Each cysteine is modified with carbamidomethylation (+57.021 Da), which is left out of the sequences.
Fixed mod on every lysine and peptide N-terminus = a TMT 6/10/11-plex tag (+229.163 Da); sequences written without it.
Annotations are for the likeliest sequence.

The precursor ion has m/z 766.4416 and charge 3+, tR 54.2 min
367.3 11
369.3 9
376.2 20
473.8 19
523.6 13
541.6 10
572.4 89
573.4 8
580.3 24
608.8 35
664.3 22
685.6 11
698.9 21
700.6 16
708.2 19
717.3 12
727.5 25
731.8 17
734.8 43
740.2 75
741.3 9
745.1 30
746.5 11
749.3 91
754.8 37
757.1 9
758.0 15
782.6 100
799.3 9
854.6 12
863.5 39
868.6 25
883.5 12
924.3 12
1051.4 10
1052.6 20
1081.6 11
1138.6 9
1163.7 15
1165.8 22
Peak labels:
376.2	y1+
473.8	b6++
523.6	b7++
541.6	y8++
572.4	y3+
573.4	y3+ M+1
580.3	b8++
608.8	b9++
685.6	y4+
698.9	b11-H2O++
700.6	b4+
708.2	b11++
782.6	y5+
799.3	b5+ or y13++
854.6	b14-H2O++
863.5	b14++
883.5	y6+
1081.6	y8+
1138.6	y9+
Possible sequences:
* YLGHVM[Oxidation]VNGPTTPIPVK 0.99
Mods: oxidation on M6
Chemical formula: C100[13C]8H175N23[15N]2O27S
Monoisotopic mass: 2296.3019 Da
Precursor error: +0.5 ppm
Backbone bonds with an ion: 10 of 16
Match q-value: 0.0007
Protein: Pyruvate carboxylase, mitochondrial (PC, P11498)
Location: 503-519
Protein's organism: Homo sapiens
Measured neutral mass: 2296.303 Da
Specificity: one end was not made by the enzyme

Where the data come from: The sample material stems from Homo sapiens. Experimental condition: material: cells (streptavidin-enriched proximity-labeled proteins); genotype: doxycycline-inducible AT1R-APEX overexpression; extract: biotin-streptavidin enrichment; method: TMT multiplexed labeling, Orbitrap. The sample was digested using trypsin. Peptides were fragmented with CID. Fragment masses are of low resolution, good to about 0.5 m/z.